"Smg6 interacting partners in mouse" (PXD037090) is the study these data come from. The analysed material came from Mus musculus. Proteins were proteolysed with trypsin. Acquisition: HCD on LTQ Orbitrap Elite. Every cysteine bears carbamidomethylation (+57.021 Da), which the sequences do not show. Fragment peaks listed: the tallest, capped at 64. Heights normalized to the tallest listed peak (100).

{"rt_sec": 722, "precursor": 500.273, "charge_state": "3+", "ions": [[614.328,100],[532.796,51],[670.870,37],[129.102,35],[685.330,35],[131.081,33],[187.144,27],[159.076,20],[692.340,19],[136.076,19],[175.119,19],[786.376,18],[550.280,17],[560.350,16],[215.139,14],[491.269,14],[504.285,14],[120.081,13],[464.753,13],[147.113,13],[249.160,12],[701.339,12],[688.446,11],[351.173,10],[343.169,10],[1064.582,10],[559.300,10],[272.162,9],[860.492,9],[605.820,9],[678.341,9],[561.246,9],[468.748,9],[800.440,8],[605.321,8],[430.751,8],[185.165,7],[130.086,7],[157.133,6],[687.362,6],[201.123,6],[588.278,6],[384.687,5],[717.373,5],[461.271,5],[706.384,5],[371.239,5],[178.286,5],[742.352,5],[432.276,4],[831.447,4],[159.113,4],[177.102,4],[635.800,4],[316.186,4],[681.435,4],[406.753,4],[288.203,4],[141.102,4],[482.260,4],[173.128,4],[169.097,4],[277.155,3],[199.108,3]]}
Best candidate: SAIYGFGDKGSLRK
Chance of being right: 99%
Close rivals: none close
PTMs: none
Precursor neutral mass: 1497.797 Da
Order not shown by the fragments: G7-D8, G10-R13
Fragment assignments: 120.081 -> imm F, 129.102 -> y1-H2O, 130.086 -> y1-NH3, 131.081 -> a2, 136.076 -> imm Y, 147.113 -> y1, 159.076 -> b2, 173.128 -> int SL-CO, 201.123 -> int SL, 249.160 -> int IY-CO, 272.162 -> b3, 277.155 -> int IY, 430.751 -> y8++, 504.285 -> y9++, 532.796 -> y10++, 560.350 -> y5, 605.321 -> y11-H2O++, 605.820 -> y11-NH3++, 614.328 -> y11++, 670.870 -> y12++, 688.446 -> y6, 706.384 -> y13++, 860.492 -> y8, 1064.582 -> y10